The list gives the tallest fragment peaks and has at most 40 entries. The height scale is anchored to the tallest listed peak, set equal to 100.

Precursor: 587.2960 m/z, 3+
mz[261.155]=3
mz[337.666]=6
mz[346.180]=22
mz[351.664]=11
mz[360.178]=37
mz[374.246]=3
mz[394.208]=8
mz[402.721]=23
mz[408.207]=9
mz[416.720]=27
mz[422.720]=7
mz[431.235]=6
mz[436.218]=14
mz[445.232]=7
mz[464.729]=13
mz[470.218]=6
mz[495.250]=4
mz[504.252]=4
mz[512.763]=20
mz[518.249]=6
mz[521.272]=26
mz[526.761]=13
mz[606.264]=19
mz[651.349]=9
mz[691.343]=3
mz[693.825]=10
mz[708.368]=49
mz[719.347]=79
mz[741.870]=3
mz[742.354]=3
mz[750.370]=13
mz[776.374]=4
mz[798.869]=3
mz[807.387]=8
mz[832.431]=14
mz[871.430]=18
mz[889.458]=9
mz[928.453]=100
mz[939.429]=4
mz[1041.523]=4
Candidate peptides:
* PDHAANIIGYGNYINK, 0.99
Elemental formula: C79H118N22O24 | Theoretical neutral mass: 1758.8689 Da | Precursor mass error: -1.6 ppm | Intensity explained: 83% | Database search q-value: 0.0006 | Protein's organism: Plasmodium falciparum
Fragment annotation: 261.155: y2, 351.664: b7-NH3++, 360.178: b7++, 408.207: b8-NH3++, 416.720: b8++, 436.218: y7++, 445.232: b9++, 464.729: y8++, 512.763: y9-NH3++, 518.249: b10-NH3++, 521.272: y9++, 526.761: b10++, 606.264: b6, 651.349: y5, 691.343: y6-NH3, 693.825: b13++, 708.368: y6, 719.347: b7, 750.370: b14++, 798.869: b15-NH3++, 807.387: b15++, 832.431: b8, 871.430: y7, 889.458: b9, 928.453: y8

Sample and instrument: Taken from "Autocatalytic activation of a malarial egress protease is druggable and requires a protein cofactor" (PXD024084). Sample from Plasmodium falciparum 3D7. The study examines how the malaria parasite egress protease SERA6 is activated at egress. Internally HA-tagged SERA6 (SERA6-mTAP) was immunoprecipitated from schizonts sampled over the course of egress. Coomassie-stained gel bands were analysed by peptide mapping to define the processed SERA6 species and co-purifying proteins. Enzyme: trypsin. The peptide ions were fragmented by CID; the mass spectrometer was Orbitrap Fusion Lumos.